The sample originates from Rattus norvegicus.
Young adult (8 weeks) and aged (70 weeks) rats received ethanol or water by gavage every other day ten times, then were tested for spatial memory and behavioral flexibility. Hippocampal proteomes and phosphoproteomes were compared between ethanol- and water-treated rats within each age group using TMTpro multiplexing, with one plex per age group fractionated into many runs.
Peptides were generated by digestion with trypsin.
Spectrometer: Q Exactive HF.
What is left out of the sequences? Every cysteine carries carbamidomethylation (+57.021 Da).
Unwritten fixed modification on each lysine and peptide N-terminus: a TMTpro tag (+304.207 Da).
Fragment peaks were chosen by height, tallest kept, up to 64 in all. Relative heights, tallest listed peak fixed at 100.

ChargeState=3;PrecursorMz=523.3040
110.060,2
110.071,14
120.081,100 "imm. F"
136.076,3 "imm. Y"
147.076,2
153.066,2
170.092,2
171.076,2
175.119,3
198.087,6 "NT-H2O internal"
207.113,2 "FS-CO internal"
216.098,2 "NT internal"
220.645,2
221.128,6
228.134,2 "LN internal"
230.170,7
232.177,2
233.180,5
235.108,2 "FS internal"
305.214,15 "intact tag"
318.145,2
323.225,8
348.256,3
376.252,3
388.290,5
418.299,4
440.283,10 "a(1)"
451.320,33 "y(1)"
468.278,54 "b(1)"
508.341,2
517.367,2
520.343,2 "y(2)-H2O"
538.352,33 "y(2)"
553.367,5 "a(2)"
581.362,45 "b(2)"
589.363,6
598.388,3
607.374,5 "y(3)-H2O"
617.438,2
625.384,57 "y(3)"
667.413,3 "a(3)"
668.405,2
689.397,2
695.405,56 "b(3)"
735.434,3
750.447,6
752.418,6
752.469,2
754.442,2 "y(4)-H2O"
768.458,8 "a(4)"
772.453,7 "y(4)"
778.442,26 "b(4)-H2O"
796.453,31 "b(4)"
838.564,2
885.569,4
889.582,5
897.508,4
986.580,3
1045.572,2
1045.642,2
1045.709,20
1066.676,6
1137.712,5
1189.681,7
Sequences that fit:
- YLNTFSSK (99%)
Molecular formula: C60[13C]14H116N12[15N]4O20 | Calculated mass: 1566.8903 Da | Mass error: -0.1 ppm | Matched intensity: 75% | Bonds covered: 7 of 7 | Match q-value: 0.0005 | Measured neutral mass: 1566.890 Da